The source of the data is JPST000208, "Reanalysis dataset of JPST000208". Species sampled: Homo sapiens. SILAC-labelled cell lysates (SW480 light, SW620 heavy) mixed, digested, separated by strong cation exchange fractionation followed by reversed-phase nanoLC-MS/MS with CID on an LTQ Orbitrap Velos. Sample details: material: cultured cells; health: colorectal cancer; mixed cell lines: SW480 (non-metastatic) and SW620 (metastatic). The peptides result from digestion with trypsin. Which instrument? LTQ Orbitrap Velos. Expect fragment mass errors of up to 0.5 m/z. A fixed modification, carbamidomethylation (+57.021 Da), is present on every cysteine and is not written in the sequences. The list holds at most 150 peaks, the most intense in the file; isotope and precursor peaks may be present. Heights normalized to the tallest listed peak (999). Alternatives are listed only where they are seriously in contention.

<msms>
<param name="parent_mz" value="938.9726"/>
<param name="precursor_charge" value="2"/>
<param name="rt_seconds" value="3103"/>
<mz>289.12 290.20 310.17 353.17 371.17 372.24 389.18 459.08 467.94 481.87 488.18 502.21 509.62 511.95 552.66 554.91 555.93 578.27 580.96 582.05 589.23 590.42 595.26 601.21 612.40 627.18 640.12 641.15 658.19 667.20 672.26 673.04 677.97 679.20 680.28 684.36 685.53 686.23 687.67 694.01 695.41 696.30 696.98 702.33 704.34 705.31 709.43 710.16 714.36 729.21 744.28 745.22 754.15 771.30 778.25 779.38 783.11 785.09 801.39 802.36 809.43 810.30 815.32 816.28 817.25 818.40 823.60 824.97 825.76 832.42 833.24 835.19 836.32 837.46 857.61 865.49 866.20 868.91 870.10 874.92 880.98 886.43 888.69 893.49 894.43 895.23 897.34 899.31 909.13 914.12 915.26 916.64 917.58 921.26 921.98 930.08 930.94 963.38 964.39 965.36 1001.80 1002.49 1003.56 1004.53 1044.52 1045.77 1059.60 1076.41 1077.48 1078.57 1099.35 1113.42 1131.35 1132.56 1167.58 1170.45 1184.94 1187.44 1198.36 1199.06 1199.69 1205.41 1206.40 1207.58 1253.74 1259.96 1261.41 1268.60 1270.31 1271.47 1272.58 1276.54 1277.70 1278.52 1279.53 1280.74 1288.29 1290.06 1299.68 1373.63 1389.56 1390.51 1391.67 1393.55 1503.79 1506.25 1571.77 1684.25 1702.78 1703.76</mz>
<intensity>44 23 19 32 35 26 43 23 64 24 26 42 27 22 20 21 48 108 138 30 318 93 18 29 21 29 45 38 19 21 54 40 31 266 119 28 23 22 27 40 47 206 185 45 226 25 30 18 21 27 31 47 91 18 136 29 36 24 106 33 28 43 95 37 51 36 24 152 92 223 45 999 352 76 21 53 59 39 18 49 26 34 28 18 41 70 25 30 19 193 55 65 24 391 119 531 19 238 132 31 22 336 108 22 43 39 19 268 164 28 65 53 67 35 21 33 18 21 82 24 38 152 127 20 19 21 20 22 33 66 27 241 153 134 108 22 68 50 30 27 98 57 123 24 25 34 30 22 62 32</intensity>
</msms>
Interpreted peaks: y2 (289.12), y4 (578.27), y5 (679.20), y6 (778.25), y7 (835.19), y8 (963.38), y9 (1076.41), y10 (1205.41), y11 (1276.54), y12 (1389.56), y14(2+) (824.97), b3 (389.18), b4 (488.18), b5 (601.21), b6 (672.26), b7 (801.39), b12 (1299.68), b15 (1702.78), y7-H2O (817.25), y10-H2O (1187.44), prec-H2O(2+) (930.08), y5+i (680.28), y6+i (779.38), b7+i (802.36), y7+i (836.32), y8+i (964.39), y9+i (1077.48), y10+i (1206.40), y11+i (1277.70), y12+i (1390.51), b15+i (1703.76)
Peptide: VECVLAELKGVTCENR
Match probability: 0.99
Monoisotopic mass: 1875.9183 Da
Precursor mass error: +6.6 ppm
Explained intensity: 43%
Backbone bonds with an ion: 13 of 15
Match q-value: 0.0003
Neutral mass: 1875.931 Da
Stretches of unproven order: V1-E2, C13-E14